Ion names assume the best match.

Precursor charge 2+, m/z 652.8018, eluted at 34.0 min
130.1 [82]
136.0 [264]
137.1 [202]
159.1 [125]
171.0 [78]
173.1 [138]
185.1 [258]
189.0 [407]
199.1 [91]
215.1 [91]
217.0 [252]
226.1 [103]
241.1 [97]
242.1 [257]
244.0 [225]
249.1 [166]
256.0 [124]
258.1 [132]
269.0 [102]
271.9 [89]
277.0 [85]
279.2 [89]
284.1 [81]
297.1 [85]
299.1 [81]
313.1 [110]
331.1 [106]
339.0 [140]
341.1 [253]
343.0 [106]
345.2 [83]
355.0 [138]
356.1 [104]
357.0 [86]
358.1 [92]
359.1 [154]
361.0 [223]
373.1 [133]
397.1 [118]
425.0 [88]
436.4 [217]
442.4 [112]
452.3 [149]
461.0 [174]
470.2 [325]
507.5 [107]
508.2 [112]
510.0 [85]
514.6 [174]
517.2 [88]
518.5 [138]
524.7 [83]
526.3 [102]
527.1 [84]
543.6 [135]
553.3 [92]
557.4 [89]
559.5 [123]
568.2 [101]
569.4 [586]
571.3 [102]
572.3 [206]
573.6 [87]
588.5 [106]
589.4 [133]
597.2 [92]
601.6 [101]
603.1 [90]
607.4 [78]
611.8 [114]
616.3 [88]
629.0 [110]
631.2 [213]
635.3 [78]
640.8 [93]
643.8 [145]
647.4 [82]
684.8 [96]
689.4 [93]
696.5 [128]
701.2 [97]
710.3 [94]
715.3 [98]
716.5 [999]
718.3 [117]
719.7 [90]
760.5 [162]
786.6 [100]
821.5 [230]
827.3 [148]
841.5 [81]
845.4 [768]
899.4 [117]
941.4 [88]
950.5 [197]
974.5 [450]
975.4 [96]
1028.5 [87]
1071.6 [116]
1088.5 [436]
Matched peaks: 185.1 is y1 +R[+10.0083]; 242.1 is y2 +G; 470.2 is y4 +EV; 569.4 is y5 +V; 716.5 is y6 +F; 845.4 is y7 +E; 974.5 is y8 +E; 1088.5 is y9 +N; 217.0 is b2 +SE; 331.1 is b3 +N; 452.3 is y4-H2O; 199.1 is b2-H2O; 313.1 is b3-H2O; 189.0 is a2; 643.8 is parent-H2O^2; 975.4 is y8 M+1
First choice: SENEEFVEVGR[+10.0083] (confidence 99%)
PTMs: a heavy SILAC label on R11; Elemental formula: C48[13C]6H83N11[15N]4O22; Bond coverage: 8 of 10; Source protein: cAMP-dependent protein kinase type I-alpha regulatory subunit (PRKAR1A, P10644); Order taken from the database: S1-E2, E8-V9

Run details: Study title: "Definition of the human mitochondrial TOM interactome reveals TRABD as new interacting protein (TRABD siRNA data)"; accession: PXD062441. organism=Homo sapiens. Experimental condition: strain: HEK293 Flp-In T-REx; material: whole cell lysate; medium: SILAC DMEM high glucose with 10% dialyzed FBS; time: 72 h after siRNA transfection; silac mix: TRABD siRNA versus non-targeting siRNA. Protein digestion was performed with trypsin. Mass spectrometer Orbitrap Ascend, fragmentation HCD. Expect fragment mass errors of up to 0.5 m/z.